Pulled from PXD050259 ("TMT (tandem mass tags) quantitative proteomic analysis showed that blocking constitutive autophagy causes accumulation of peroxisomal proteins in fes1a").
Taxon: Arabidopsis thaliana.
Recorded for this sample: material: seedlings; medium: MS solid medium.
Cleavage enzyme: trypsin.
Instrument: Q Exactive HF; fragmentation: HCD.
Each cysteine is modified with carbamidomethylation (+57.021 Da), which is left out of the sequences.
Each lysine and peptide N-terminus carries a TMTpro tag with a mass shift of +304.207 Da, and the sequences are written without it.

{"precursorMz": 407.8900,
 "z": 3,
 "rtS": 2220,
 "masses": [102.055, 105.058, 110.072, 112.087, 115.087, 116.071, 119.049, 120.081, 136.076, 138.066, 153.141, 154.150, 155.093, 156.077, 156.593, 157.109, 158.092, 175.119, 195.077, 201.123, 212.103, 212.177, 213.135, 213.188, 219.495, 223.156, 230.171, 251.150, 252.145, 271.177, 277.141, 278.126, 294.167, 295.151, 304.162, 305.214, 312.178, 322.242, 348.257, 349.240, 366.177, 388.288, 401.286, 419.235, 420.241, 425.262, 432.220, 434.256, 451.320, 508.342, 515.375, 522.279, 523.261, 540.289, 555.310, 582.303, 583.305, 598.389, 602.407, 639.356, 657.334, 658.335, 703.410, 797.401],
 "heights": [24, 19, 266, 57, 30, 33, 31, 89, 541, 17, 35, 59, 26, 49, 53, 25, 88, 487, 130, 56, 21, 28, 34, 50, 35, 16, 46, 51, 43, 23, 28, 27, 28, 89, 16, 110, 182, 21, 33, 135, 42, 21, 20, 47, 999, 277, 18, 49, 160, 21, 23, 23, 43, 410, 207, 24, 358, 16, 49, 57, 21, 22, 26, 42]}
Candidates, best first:
  DYVDLHR [secure]
Modifications: only the fixed ones | Molecular formula: C48[13C]7H85N13[15N]2O16 | Precursor mass error: +0.6 ppm | Explained intensity: 73% | Cleavages seen: 6 of 6 | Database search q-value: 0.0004 | Observed mass: 1220.648 Da
Fragment matches: 175.12 y1, 312.18 y2, 156.59 y2++, 425.26 y3, 213.14 y3++, 540.29 y4, 639.36 y5, 420.24 b1, 583.31 b2, 797.40 b4, 157.11 y1-H2O, 158.09 y1-NH3, 294.17 y2-H2O, 295.15 y2-NH3, 522.28 y4-H2O, 523.26 y4-NH3, 555.31 a2, 223.16 internal LH-CO, 251.15 internal LH, 366.18 internal DLH, 110.07 immonium H, 112.09 immonium R-NH3, 136.08 immonium Y, 305.21 tag ion